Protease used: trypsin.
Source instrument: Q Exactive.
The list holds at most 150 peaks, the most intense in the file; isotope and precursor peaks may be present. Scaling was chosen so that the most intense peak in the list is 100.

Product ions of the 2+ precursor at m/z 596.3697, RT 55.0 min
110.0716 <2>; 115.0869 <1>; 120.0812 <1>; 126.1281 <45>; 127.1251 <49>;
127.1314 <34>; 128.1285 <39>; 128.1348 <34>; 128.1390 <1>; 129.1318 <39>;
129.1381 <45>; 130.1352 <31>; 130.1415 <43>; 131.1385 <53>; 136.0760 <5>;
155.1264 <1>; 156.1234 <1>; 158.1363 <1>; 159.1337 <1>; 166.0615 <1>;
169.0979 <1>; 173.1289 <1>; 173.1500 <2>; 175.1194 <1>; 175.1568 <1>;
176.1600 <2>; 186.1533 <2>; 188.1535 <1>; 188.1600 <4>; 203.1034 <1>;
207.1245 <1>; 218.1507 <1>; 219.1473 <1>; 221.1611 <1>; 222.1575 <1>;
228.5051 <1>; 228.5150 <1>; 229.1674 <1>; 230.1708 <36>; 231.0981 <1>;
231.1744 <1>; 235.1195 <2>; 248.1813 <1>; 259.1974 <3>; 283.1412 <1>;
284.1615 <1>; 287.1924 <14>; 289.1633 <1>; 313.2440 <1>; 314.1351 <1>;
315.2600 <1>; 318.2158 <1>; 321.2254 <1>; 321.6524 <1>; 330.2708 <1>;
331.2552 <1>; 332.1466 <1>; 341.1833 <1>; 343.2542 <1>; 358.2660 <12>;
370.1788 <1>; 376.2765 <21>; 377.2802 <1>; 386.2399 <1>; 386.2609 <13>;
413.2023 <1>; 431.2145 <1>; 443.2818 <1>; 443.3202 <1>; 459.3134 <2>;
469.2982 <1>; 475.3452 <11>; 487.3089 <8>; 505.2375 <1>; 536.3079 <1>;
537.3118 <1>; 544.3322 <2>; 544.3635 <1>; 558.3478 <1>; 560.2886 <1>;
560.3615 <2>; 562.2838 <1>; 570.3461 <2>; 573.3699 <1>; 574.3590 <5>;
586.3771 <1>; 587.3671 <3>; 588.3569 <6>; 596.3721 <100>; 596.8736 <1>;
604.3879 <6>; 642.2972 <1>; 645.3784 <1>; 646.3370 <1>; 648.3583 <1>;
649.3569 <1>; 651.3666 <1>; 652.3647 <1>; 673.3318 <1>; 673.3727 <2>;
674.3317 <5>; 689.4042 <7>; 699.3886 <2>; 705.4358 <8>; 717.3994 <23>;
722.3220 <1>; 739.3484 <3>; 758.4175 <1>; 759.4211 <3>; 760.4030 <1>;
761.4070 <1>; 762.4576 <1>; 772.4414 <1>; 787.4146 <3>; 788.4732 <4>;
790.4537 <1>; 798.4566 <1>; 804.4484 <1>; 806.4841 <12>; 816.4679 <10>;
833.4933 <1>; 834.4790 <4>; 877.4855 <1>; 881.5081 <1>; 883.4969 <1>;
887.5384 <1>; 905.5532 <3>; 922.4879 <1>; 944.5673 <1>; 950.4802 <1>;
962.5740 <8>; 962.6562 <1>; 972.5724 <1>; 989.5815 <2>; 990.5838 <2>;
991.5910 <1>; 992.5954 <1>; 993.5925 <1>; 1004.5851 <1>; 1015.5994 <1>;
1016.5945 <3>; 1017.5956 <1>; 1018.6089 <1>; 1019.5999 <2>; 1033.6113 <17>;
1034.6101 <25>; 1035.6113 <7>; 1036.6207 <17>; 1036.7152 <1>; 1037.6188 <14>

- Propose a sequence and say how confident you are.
  1. [TMT6plex]-GVTTEVK[TMT6plex] (99%)

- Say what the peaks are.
  parent^2+ 596.3721
reporter 131.1385
reporter 127.1251
reporter 126.1281
reporter 129.1381
reporter 130.1415
reporter 129.1318
reporter 128.1285
whole tag 230.1708
reporter 127.1314
reporter 128.1348
reporter 130.1352
b5 717.3994
y1 376.2765
b1 287.1924
b2 386.2609
y5 806.4841
a2 358.2660
y2 475.3452
b6 816.4679
y4 705.4358
b3 487.3089
a5 689.4042
b4 588.3569
y3 604.3879
y5-18 788.4732
a1 259.1974
y6 905.5532
parent-18^2+ 587.3671
b5-18 699.3886
a4 560.3615
a3 459.3134
b4-18 570.3461
y3-18 586.3771
b3-18 469.2982
parent^2+ isotope 596.8736
int TTE-18 314.1351
whole tag isotope 231.1744
y1 isotope 377.2802
int TTE 332.1466
int TT 203.1034
b6-18 798.4566
int TE 231.0981
int VTTE 431.2145
y6-18 887.5384
reporter 128.1390

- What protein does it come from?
  Elongation factor 1-alpha (TEF1, P02994), residues 282 to 288.

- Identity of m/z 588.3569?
  The ion observed at m/z 588.3569 is b4. It represents the first 4 residues (GVTT), charge 1+.

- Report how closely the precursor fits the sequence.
  The calculated value is m/z 596.3711, and the resulting error is -2.3 ppm.

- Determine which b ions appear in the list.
  b1, b2, b3, b4, b5 and b6.